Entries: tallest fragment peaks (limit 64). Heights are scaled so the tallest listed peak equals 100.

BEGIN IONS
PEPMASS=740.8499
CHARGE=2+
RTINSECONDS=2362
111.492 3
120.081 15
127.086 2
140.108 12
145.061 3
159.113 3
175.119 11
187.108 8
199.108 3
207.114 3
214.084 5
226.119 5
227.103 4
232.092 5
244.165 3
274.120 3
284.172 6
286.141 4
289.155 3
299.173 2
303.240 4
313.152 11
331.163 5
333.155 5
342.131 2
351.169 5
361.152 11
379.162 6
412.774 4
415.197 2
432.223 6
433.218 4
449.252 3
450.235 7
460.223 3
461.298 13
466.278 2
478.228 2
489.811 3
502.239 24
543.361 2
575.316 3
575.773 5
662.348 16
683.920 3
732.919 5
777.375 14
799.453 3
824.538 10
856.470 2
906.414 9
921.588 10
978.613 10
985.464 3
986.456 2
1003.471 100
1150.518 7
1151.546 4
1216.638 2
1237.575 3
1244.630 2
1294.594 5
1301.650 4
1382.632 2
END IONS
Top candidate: VSGSFPEDSSK[Propionyl]ER
Certainty: fairly confident, 90%
Close rivals: n/a
PTMs: propionylation on K11
Share of listed intensity explained: 62%
Backbone bonds with an ion: 9 of 12
Source protein: Syntaxin-7 (STX7, O15400)
Neutral mass: 1479.685 Da
Labelled peaks: F immonium 120.081 | int SG 145.061 | a2 159.113 | y1 175.119 | b2 187.108 | int PE-CO 199.108 | int SGS-H2O 214.084 | b3-H2O 226.119 | int PE 227.103 | int SGS 232.092 | b4-H2O 313.152 | b4 331.163 | int PED 342.131 | int SGSF 379.162 | a5 450.235 | b5-H2O 460.223 | b5 478.228 | y8++ 502.239 | y4 575.316 | y9++ 575.773 | y5 662.348 | y6 777.375 | y7 906.414 | y8-H2O 985.464 | y8 1003.471 | y10 1237.575 | y11 1294.594

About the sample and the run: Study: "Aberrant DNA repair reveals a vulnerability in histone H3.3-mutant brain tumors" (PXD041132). This one is from Homo sapiens. Conditions of this sample: strain: U2OS; material: cells (histone gel bands from total extract). Protease for the digest: trypsin. Instrument: Q Exactive HF, HCD.